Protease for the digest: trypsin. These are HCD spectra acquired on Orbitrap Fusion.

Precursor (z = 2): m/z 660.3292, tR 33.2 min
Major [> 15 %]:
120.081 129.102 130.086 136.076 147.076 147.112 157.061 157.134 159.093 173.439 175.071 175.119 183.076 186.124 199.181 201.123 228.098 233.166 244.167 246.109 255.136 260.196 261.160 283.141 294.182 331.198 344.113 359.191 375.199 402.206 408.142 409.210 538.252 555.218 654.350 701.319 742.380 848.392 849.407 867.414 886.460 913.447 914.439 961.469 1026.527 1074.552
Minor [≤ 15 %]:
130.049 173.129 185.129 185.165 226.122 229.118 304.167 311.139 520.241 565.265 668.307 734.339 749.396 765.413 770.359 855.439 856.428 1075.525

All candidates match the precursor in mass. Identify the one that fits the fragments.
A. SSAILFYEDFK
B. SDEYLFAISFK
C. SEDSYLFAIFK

SSAILFYEDFK, candidate A.

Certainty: confident, 99%
Matched peaks:
y1 +K	147.112
y2 +F	294.182
y3 +D	409.210
y4 +E	538.252
y5 +Y	701.319
y6 +F	848.392
y7 +L	961.469
y8 +I	1074.552
b2 +SS	175.071
b3 +A	246.109
b4 +I	359.191
y1-H2O	129.102
y1-NH3	130.086
y4-H2O	520.241
b2-H2O	157.061
b3-H2O	228.098
a2	147.076
a4	331.198
internal AI-CO	157.134
internal AI	185.129
internal LF-CO	233.166
internal LF	261.160
internal FY	311.139
internal YED	408.142
F immonium	120.081
Y immonium	136.076